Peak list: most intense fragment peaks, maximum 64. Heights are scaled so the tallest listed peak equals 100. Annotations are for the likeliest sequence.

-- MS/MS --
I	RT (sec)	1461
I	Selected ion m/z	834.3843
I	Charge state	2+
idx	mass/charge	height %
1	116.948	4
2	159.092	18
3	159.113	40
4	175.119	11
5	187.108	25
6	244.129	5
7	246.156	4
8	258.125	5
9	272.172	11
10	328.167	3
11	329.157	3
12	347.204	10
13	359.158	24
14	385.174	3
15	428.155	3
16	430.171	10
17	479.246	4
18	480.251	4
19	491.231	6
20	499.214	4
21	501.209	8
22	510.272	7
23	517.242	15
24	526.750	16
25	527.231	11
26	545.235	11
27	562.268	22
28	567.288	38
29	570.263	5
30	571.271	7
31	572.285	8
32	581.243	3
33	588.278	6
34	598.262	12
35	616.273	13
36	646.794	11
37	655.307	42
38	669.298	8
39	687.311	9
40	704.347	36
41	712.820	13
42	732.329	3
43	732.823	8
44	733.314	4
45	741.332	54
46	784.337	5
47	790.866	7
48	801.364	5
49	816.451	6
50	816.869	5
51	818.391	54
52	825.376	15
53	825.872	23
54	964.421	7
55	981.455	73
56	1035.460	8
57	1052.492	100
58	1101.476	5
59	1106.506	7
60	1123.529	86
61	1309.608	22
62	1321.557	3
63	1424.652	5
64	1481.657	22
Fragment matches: 175.12 -> y1; 246.16 -> y2; 347.20 -> y3; 510.27 -> y4; 567.29 -> y5; 704.35 -> y6; 818.39 -> y7; 981.46 -> y8; 491.23 -> y8++; 1052.49 -> y9; 526.75 -> y9++; 1123.53 -> y10; 562.27 -> y10++; 1309.61 -> y11; 655.31 -> y11++; 712.82 -> y12++; 1481.66 -> y13; 741.33 -> y13++; 790.87 -> y14++; 187.11 -> b2; 244.13 -> b3; 359.16 -> b4; 545.24 -> b5; 616.27 -> b6; 687.31 -> b7; 964.42 -> b9; 1101.48 -> b10; 1321.56 -> b12; 801.36 -> y7-NH3; 1035.46 -> y9-NH3; 1106.51 -> y10-NH3; 646.79 -> y11-NH3++; 732.33 -> y13-H2O++; 732.82 -> y13-NH3++; 598.26 -> b6-H2O; 669.30 -> b7-H2O; 159.11 -> a2; 517.24 -> a5; 588.28 -> a6; 825.38 -> prec-H2O++; 825.87 -> prec-NH3++; 258.13 -> internal WA; 430.17 -> internal GDWA; 159.09 -> W immonium
Putative IDs:
#1 SVGDWAAYNHGYTAR: firm, 99%
Chemical formula: C74H102N22O23
Theoretical neutral mass: 1666.7488 Da
Mass error: +3.1 ppm
Precursor neutral mass: 1666.754 Da

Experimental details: The study's record names Cellulophaga lytica and Pseudosulfitobacter pseudonitzschiae. Conditions of this sample: material: cells from agar colonies; medium: RMAR agar (1.2% agar). Protease used: trypsin. The mass spectrometer used was Orbitrap Exploris 480, with HCD as the fragmentation method.